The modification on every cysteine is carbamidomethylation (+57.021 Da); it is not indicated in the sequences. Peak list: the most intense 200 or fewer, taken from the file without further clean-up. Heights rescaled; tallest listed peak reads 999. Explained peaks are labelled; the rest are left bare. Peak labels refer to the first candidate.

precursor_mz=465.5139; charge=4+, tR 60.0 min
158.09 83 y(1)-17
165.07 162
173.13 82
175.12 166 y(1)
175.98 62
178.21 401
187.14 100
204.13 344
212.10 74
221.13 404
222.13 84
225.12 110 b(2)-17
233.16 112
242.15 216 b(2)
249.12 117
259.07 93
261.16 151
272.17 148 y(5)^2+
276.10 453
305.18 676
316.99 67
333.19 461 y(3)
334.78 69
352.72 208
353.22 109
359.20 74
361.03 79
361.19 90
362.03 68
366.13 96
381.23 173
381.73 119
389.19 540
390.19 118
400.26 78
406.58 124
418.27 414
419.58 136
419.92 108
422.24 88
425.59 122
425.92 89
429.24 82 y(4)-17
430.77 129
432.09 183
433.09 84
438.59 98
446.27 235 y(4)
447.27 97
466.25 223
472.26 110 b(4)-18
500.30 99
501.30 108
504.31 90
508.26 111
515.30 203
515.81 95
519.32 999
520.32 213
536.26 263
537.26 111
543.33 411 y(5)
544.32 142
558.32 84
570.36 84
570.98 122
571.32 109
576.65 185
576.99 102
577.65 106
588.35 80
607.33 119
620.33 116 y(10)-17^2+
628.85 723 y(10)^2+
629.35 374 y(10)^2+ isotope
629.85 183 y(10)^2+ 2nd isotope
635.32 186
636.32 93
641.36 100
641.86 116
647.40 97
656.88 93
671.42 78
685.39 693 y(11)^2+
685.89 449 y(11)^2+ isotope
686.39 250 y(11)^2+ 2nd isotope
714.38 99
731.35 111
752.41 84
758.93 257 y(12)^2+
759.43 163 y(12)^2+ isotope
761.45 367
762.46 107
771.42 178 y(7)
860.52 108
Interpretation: LQTFLSK(+114.04)RPMPLSAR
Estimated confidence: 99%
Mods: a diglycine remnant of ubiquitin on K7 | Molecular formula: C82H139N25O22S | Monoisotopic mass: 1858.0247 Da | Mass error: +1.0 ppm | Explained intensity: 31% | Bonds covered: 9 of 14 | Source protein: General transcription factor 3C polypeptide 1 (GTF3C1, Q12789) | Protein's organism: Homo sapiens

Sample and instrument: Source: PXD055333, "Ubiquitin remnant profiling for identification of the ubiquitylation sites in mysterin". Derived from Homo sapiens. Sample details: strain: HEK293T; material: cells; genotype: mysterin RING finger mutant (H4014N) overexpression; extract: K-ε-GG ubiquitin remnant peptide enrichment. Digested with trypsin. The mass spectrometer used was Orbitrap Fusion Lumos, with HCD as the fragmentation method.